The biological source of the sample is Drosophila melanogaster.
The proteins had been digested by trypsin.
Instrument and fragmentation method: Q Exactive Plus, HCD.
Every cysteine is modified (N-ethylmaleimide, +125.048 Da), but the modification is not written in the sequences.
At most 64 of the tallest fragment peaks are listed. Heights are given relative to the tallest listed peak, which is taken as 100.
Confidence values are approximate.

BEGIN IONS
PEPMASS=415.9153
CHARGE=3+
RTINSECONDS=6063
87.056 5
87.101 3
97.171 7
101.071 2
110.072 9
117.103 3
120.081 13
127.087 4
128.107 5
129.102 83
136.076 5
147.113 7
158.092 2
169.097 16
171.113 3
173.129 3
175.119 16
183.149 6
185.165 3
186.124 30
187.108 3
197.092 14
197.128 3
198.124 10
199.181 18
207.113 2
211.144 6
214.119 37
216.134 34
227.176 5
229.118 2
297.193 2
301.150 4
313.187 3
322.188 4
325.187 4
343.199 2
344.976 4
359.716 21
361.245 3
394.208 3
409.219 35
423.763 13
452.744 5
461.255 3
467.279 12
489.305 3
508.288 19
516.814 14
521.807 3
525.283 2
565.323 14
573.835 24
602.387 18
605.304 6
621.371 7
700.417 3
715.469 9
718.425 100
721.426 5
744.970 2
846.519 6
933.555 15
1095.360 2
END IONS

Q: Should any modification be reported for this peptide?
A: No modifications to list.

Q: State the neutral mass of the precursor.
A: It comes to 1244.724 Da, via (m/z − 1.00728) × 3.

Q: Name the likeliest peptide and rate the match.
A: VNVSKPIVSFR
How sure: secure, 99%
Lower-ranked matches: none in contention

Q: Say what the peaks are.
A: 175.119 y1; 322.188 y2; 409.219 y3; 508.288 y4; 621.371 y5; 718.425 y6; 359.716 y6++; 846.519 y7; 423.763 y7++; 933.555 y8; 467.279 y8++; 516.814 y9++; 573.835 y10++; 214.119 b2; 313.187 b3; 158.092 y1-NH3; 700.417 y6-H2O; 565.323 y10-NH3++; 197.092 b2-NH3; 721.426 b7-NH3; 186.124 a2; 169.097 internal-VS-H2O; 183.149 internal-PI-CO; 187.108 internal-VS; 198.124 internal-SK-H2O; 211.144 internal-PI; 216.134 internal-SK; 301.150 internal-NVS; 87.056 imm N; 120.081 imm F

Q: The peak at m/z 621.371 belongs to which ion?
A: m/z 621.371 is identified as y5, representing the last 5 residues (IVSFR), charge 1+.

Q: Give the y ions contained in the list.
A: y1, y2, y3, y4, y5, y6, y7, y8, y9 and y10.

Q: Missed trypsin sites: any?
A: Missed cleavages: none.

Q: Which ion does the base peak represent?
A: At m/z 718.425 the ion is y6, which denotes the last 6 residues (PIVSFR), charge 1+.